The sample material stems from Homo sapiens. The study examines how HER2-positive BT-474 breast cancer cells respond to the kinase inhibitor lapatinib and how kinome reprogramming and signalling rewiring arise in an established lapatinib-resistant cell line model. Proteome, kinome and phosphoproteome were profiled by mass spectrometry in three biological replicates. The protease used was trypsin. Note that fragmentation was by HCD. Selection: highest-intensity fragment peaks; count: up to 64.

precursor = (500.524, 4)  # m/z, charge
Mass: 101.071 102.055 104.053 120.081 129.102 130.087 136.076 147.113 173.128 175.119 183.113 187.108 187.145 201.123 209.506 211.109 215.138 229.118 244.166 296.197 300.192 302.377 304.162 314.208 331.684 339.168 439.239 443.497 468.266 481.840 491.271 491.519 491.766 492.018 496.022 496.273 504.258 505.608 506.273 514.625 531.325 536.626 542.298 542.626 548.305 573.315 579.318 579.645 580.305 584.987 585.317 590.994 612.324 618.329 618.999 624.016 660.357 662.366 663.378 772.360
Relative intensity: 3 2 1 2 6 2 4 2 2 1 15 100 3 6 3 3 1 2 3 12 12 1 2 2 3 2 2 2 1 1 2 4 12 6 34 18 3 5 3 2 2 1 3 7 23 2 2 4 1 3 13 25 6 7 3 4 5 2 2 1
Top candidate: EVQTLRDRLPEMLRDK, confident
PTMs: none | Chemical formula: C84H147N27O27S | Matched intensity: 38% | Bonds covered: 7 of 15 | From protein: Serine/threonine-protein kinase MRCK gamma (CDC42BPG, Q6DT37) | Protein's organism: Homo sapiens | Observed mass: 1998.067 Da | Stretches of unproven order: L5-E11, L13-D15
What each peak is:
101.071 Q immonium
102.055 a1
104.053 M immonium
129.102 y1-H2O
130.087 y1-NH3
147.113 y1
201.123 a2
211.109 b2-H2O
229.118 b2
331.684 y5^2
339.168 b3-H2O
443.497 y14^4
468.266 y15^4
496.022 p-H2O^4
496.273 p-NH3^4
514.625 y12^3
531.325 y4
548.305 y13^3
590.994 y14^3
618.329 b15^3
624.016 y15^3
660.357 b11-H2O^2
662.366 y5